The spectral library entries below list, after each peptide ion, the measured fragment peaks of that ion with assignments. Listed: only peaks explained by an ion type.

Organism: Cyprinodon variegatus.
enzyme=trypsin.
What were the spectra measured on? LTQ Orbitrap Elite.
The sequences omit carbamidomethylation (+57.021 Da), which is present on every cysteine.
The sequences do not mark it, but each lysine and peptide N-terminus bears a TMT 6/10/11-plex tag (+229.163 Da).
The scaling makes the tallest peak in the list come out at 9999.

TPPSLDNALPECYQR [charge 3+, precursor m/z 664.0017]
<pre>
[133.043, 375] (imm. C(cam))
[136.076, 787] (imm. Y)
[158.093, 508] (y1-NH3)
[175.119, 1313] (y1)
[199.108, 1114] (internal PE-CO)
[227.103, 1603] (internal PE)
[230.078, 866] (internal DN)
[230.170, 1878] (intact tag)
[286.152, 760] (y2-NH3)
[290.081, 357] (internal EC)
[296.107, 984] (internal CY-CO)
[301.115, 432] (internal DNA)
[303.223, 755] (a1)
[324.102, 482] (internal CY)
[331.218, 3020] (b1)
[387.134, 1666] (internal PEC)
[413.203, 396] (internal PSLD)
[426.687, 446] (y6^2)
[428.269, 940] (b2)
[510.255, 1291] (internal PPSLD)
[584.360, 522] (a4)
[594.344, 2927] (b4-H2O)
[612.355, 5092] (b4)
[624.299, 816] (internal PPSLDN)
[626.272, 1636] (y4)
[697.446, 487] (a5)
[725.438, 1490] (b5)
[755.312, 1838] (y5)
[835.341, 754] (y6-NH3)
[840.466, 3706] (b6)
[852.367, 9999] (y6)
[954.511, 1352] (b7)
[965.448, 679] (y7)
[1025.546, 1775] (b8)
[1036.483, 413] (y8)
</pre>
Confidence: 99%

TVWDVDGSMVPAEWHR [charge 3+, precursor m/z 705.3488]
<pre>
[104.053, 1388] (imm. M)
[110.071, 1073] (imm. H)
[141.102, 564] (internal PA-CO)
[169.097, 864] (internal PA)
[175.119, 2245] (y1)
[187.108, 374] (internal DV-CO)
[215.103, 613] (internal DV)
[230.170, 1461] (intact tag)
[242.077, 402] (internal DGS-H2O)
[260.088, 316] (internal DGS)
[295.151, 1698] (y2-NH3)
[298.140, 1598] (internal PAE)
[303.223, 433] (a1)
[312.178, 810] (y2)
[324.146, 381] (internal WH)
[331.218, 2126] (b1)
[402.291, 644] (a2)
[430.287, 3125] (b2)
[481.230, 547] (y3-NH3)
[484.220, 458] (internal PAEW)
[498.256, 1572] (y3)
[588.372, 308] (a3)
[616.365, 1394] (b3)
[621.279, 536] (internal PAEWH)
[627.299, 972] (y4)
[698.337, 2152] (y5)
[731.392, 9999] (b4)
[778.363, 1384] (y6-NH3)
[795.390, 7821] (y6)
[830.462, 1366] (b5)
[894.452, 774] (y7)
[945.486, 1640] (b6)
[1002.508, 1788] (b7)
[1061.544, 1512] (a8)
[1071.530, 1911] (b8-H2O)
[1089.540, 2051] (b8)
</pre>
Confidence: 99%